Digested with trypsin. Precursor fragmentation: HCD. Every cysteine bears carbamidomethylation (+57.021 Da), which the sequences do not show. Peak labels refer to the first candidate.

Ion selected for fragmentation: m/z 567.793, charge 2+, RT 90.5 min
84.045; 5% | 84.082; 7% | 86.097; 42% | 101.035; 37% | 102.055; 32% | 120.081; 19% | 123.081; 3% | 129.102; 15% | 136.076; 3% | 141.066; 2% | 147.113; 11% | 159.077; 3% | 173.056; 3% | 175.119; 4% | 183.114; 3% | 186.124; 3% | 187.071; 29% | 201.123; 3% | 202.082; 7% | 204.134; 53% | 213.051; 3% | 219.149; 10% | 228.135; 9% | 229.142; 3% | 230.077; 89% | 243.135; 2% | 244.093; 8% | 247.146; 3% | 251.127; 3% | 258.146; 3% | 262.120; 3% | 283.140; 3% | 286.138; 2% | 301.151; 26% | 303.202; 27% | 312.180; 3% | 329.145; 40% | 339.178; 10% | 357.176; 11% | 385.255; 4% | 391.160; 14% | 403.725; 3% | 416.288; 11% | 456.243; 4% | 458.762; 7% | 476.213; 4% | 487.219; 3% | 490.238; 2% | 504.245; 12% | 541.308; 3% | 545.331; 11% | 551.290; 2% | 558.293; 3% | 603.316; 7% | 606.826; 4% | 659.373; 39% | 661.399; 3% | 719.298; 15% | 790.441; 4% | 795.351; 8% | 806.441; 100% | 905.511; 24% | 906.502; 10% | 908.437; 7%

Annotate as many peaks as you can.
84.045 = imm(E-H2O) | 84.082 = imm(K-NH3) | 86.097 = imm(L/I) | 101.035 = b1 | 102.055 = imm(E) | 120.081 = imm(F) | 129.102 = y1-H2O | 147.113 = y1 | 186.124 = y2-H2O | 202.082 = a2 | 204.134 = y2 | 219.149 = int. VF-CO | 230.077 = b2 | 243.135 = int. EL | 244.093 = int. NE | 247.146 = int. VF | 262.120 = int. FN | 301.151 = a3 | 303.202 = y3 | 329.145 = b3 | 357.176 = int. NEL | 391.160 = int. FNE | 403.725 = y7++ | 416.288 = y4 | 456.243 = int. NELV | 476.213 = b4 | 504.245 = int. FNEL | 545.331 = y5 | 659.373 = y6 | 719.298 = b6 | 806.441 = y7 | 905.511 = y8

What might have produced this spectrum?
(carb)-GEVFNELVGK - secure